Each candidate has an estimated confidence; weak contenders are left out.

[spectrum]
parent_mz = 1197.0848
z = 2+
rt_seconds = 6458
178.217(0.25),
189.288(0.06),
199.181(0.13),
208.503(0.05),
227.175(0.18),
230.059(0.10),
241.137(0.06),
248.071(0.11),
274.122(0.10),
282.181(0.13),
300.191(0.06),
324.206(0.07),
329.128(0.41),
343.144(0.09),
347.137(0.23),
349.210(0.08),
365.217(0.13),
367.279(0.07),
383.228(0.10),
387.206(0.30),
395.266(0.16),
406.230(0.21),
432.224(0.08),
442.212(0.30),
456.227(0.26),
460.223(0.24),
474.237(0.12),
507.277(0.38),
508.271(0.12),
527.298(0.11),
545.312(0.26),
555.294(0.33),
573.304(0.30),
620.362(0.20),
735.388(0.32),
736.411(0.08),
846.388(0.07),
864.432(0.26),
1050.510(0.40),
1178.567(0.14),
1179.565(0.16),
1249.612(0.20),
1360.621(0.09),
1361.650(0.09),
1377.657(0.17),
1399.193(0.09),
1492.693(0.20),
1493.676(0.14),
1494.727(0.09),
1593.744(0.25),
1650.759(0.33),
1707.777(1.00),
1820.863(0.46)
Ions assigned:
y_3	349.21
y_4	406.23
y_5	507.28
y_6	620.36
y_7	735.39
y_8	864.43
y_9	1050.51
y_10	1178.57
y_11	1249.61
y_12	1377.66
y_13	1492.69
y_14	1593.74
y_15	1650.76
y_16	1707.78
y_17	1820.86
b_2	227.18
b_3	387.21
b_4	474.24
b_5	573.30
b_4-H2O	456.23
b_5-H2O	555.29
a_2	199.18
a_5	545.31
internal C[Carbamidomethyl]S-H2O	230.06
internal C[Carbamidomethyl]S	248.07
internal LC[Carbamidomethyl]	274.12
internal SVI-H2O	282.18
internal SVI	300.19
internal C[Carbamidomethyl]SV-H2O	329.13
internal C[Carbamidomethyl]SV	347.14
internal LC[Carbamidomethyl]SV	460.22
y_10 M+1	1179.57
Best hit: LLC[Carbamidomethyl]SVIGGTDQAQWEDITGTTK
Probability correct: 0.99
Elemental formula: C102H165N27O37S | Mass error: -1.3 ppm | Explained intensity: 78% | From protein: Ankyrin-1 (ANK1, P16157) | Precursor neutral mass: 2392.155 Da

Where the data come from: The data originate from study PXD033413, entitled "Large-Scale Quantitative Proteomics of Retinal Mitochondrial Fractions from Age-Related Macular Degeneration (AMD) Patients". Sample origin: Homo sapiens. The sample: material: retinal pigment epithelium, organelle-enriched fraction; clinical group: early AMD (Minnesota Grading System stage 2). The protease used was trypsin. The experiment used Orbitrap Fusion Lumos as its mass spectrometer.